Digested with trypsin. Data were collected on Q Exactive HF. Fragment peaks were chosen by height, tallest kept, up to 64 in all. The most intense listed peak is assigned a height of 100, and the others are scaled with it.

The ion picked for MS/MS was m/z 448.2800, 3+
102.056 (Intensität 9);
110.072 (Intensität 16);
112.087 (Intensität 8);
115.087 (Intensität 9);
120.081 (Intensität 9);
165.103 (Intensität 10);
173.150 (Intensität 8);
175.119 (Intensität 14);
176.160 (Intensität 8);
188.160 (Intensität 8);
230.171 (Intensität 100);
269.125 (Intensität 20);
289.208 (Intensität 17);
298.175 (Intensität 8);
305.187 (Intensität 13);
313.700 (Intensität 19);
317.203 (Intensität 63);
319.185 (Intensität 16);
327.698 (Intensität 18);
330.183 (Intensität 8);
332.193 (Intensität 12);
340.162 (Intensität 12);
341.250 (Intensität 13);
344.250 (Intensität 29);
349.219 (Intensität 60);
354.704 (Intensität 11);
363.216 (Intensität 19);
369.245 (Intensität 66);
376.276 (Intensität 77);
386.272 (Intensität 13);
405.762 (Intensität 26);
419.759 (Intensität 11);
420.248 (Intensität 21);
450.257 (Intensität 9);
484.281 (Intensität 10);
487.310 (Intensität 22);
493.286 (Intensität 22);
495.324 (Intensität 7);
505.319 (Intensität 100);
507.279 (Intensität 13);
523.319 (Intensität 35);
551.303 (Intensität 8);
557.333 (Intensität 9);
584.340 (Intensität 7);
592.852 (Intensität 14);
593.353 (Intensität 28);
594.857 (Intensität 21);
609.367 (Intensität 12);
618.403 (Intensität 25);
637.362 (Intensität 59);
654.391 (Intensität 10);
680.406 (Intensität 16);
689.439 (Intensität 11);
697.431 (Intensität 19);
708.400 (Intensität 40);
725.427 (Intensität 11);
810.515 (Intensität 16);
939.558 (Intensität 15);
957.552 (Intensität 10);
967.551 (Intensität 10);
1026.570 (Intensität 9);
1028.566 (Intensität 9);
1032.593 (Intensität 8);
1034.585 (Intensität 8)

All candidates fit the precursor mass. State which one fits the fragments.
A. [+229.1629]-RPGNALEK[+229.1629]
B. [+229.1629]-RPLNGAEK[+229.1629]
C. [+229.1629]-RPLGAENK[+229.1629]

A - [+229.1629]-RPGNALEK[+229.1629]. Matched b and y ions per candidate: 13 for A, 7 for B and 5 for C.

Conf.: almost certain, 98%
Marked peaks:
505.319,y2
230.171,whole tag
376.276,y1
637.362,b4-NH3
708.400,b5-NH3
523.319,b3-NH3
618.403,y3
487.310,y2-H2O
269.125,PGN internal
697.431,a5
363.216,b5²⁺
327.698,b4²⁺
319.185,b4-NH3²⁺
939.558,a7
386.272,b1
340.162,PGNA internal
354.704,b5-NH3²⁺
725.427,b5
689.439,y4
419.759,b6²⁺
484.281,b7²⁺
967.551,b7
654.391,b4
957.552,y7
102.056,imm E
112.087,imm R-NH3